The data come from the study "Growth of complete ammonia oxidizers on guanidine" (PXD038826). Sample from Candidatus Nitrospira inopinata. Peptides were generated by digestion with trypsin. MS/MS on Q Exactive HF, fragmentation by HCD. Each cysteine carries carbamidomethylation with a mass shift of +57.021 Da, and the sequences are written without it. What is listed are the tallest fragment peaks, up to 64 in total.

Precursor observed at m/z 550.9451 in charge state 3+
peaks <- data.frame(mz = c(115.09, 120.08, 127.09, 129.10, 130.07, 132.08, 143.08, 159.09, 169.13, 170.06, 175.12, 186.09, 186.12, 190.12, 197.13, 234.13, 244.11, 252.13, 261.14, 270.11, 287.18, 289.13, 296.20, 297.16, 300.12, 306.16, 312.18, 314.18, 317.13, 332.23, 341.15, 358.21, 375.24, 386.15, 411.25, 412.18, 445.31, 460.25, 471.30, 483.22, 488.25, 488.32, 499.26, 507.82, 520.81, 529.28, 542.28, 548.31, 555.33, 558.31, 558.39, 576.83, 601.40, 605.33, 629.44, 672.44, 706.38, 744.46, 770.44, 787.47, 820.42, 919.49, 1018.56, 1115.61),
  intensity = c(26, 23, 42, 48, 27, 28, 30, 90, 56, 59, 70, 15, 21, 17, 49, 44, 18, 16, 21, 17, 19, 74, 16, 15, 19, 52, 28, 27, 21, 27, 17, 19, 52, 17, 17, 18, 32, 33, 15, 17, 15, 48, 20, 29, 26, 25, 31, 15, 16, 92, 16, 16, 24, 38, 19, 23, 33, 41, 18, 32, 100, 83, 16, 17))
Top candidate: WFSDPVVNTGHVHR
P(correct): 99%
Competing matches: -
PTMs: none
Chemical formula: C75H107N23O20
Calculated mass: 1649.8063 Da
Matched intensity: 36%
Backbone bonds with an ion: 10 of 13
Source protein: Multicopper oxidase (NITINOP_1014, A0A0S4KPR2)
Protein positions: 1098-1111
Residues whose order the peaks leave open: W1-D4
Peak labels: 120.08 imm(F); 159.09 imm(W); 175.12 y1; 296.20 PVV internal; 300.12 SDP internal; 306.16 a2; 312.18 y2; 411.25 y3; 460.25 y8 2+; 548.31 y4; 558.31 y10 2+; 605.33 y5; 706.38 y6; 820.42 y7; 919.49 y8; 1018.56 y9; 1115.61 y10